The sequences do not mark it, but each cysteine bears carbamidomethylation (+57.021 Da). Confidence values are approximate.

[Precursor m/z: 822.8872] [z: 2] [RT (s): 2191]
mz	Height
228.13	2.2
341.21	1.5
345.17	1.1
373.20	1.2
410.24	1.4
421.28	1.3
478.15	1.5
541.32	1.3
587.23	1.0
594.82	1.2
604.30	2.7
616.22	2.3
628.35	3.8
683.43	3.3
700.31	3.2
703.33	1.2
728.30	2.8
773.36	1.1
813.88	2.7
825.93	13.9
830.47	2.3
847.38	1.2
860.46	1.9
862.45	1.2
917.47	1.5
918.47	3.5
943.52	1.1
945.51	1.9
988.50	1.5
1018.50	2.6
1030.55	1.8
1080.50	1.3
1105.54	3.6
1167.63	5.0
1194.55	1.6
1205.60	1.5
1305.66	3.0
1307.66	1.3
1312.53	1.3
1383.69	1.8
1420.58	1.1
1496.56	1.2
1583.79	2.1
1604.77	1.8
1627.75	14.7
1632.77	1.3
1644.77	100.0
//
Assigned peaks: 478.15 b4; 628.35 y5; 700.31 a6; 728.30 b6; 813.88 parent-H2O^2+; 917.47 y8; 1030.55 y9; 1383.69 y12; 1644.77 parent
Proposed peptide: CTTDHISMAGPWLR
Confidence: high, 90%
Monoisotopic mass: 1643.7548 Da
Precursor error: +3.0 ppm
Explained intensity: 56%
Bonds covered: 5 of 13
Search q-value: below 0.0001
Stretches of unproven order: C1-T2, T3-D4, S7-A9, G10-R14

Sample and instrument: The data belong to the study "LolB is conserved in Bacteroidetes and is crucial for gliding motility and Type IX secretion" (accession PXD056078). The sample is from Flavobacterium johnsoniae. Proteins were cut into peptides with trypsin. Spectrometer: timsTOF Pro.